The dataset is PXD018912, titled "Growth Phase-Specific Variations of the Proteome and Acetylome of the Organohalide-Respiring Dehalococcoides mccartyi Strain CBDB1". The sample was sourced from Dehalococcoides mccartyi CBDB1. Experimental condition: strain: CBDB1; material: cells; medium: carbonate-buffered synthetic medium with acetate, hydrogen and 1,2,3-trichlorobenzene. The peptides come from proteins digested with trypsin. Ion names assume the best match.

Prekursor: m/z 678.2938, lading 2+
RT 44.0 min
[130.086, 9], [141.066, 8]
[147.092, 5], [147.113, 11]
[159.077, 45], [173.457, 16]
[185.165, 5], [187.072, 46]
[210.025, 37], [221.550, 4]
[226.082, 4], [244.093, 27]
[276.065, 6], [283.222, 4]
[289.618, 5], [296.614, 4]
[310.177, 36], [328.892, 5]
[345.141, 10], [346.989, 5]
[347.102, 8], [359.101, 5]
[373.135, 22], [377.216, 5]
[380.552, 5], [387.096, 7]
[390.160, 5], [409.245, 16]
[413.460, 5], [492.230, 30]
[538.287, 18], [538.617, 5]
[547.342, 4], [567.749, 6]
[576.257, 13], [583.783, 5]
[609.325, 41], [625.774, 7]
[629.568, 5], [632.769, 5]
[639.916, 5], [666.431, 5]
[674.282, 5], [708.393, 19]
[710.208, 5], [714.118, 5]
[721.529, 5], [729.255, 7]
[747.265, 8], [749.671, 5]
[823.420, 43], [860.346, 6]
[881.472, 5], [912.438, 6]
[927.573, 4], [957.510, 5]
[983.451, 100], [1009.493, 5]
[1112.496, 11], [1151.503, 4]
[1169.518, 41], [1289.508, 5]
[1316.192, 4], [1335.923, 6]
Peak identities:
  147.113 y1 +K
  310.177 y2 +Y
  409.245 y3 +V
  538.287 y4 +E
  609.325 y5 +A
  708.393 y6 +V
  823.420 y7 +D
  983.451 y8 +C(+57.02)
  492.230 y8 2+
  1112.496 y9 +E
  1169.518 y10 +G
  187.072 b2 +DA
  244.093 b3 +G
  373.135 b4 +E
  747.265 b7 +C(+57.02)DV
  130.086 y1-NH3
  1151.503 y10-H2O
  576.257 y10-H2O 2+
  226.082 b3-H2O
  729.255 b7-H2O
  159.077 a2
  345.141 a4
  276.065 internal-C(+57.02)D
  347.102 internal-GEC(+57.02)
Best match: DAGEC(+57.02)DVAEVYK [secure, 99%]
Modifications: carbamidomethylation on C5 | Error: +1.4 ppm | Protein: Vitamin B12-dependent ribonucleotide reductase (nrdA, A0A916KLQ9) | Residues: 549-560 | Measured neutral mass: 1354.573 Da